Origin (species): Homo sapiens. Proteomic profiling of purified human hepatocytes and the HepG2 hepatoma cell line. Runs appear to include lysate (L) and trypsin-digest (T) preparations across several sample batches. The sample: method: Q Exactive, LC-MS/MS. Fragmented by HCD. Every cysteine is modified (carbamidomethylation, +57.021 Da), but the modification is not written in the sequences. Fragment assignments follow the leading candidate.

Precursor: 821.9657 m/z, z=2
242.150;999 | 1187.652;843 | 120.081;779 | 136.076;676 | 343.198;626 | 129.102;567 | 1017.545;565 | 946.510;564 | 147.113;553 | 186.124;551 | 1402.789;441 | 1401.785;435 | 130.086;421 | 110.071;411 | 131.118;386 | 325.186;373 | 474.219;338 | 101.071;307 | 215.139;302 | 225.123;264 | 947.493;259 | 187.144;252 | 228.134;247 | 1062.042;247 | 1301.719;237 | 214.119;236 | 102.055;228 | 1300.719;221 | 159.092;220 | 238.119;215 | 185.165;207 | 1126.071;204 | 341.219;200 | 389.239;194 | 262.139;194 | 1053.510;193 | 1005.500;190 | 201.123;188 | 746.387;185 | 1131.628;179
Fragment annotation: y1 (147.113); y3 (389.239); y6 (746.387); y8 (946.510); y9 (1017.545); y11 (1187.652); y13 (1401.785); b2 (242.150); b3 (343.198); y1-H2O (129.102); y1-NH3 (130.086); b2-NH3 (225.123); b3-H2O (325.186); int TL-CO (187.144); int SI (201.123); int TL (215.139); Q immonium (101.071); E immonium (102.055); y13 13C (1402.789)
Call: LQTLGLASIDELIEK
ID confidence: very strong
Modifications: none
Elemental formula: C73H127N17O25
Neutral mass: 1641.917 Da
Order not shown by the fragments: L1-Q2, G5-L6, S8-I9, D10-L12, I13-E14